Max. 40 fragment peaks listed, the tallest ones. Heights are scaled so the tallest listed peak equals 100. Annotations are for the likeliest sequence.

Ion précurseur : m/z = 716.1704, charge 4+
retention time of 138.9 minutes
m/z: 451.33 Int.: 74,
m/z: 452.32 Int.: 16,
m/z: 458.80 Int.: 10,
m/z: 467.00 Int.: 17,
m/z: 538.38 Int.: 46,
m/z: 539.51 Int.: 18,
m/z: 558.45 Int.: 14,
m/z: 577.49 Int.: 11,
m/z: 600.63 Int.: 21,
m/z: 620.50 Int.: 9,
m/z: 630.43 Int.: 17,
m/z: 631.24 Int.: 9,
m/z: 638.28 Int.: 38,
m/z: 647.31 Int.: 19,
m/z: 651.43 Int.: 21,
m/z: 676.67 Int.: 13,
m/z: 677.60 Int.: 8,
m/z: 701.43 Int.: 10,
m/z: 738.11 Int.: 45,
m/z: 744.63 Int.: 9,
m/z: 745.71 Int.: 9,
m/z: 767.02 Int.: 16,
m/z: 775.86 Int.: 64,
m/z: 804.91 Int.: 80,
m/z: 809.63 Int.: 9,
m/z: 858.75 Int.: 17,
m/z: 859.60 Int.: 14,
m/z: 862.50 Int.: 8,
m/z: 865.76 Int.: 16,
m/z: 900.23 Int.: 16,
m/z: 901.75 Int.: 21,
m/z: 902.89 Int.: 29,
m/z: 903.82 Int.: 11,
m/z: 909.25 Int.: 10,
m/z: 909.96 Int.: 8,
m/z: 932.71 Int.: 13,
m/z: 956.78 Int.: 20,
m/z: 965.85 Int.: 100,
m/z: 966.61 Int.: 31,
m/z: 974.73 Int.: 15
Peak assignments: y1 (451.33), y1 iso1 (452.32), y6(2+) (467.00), y2 (538.38), y2 iso1 (539.51), b4(2+) (558.45), b6(2+) (630.43), y3 (651.43), b8(2+) or y11-H2O(2+) (744.63), b11(2+) (909.25), y6 (932.71), b12(2+) (965.85)
Plausible peptides:
1) [TMTpro]-QSYK[TMTpro]GSPMEISLPIALSK[TMTpro] | almost certain, 99%
Formula: C111[13C]21H220N24[15N]6O36S
Theoretical neutral mass: 2860.6554 Da
Mass error: -1.0 ppm
Bond coverage: 7 of 17
Measured neutral mass: 2860.652 Da

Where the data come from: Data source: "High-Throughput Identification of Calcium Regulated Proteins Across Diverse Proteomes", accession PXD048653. The sample derives from Homo sapiens. Experimental condition: strain: HEK293T; material: cell lysate, soluble fraction after heating; treatment: thermal gradient 42-62 °C (PISA); fraction: 3. The proteins had been digested by trypsin. MS instrument: Orbitrap Eclipse | fragmentation: CID. Fragments were measured at unit resolution, so match them within 0.5 m/z.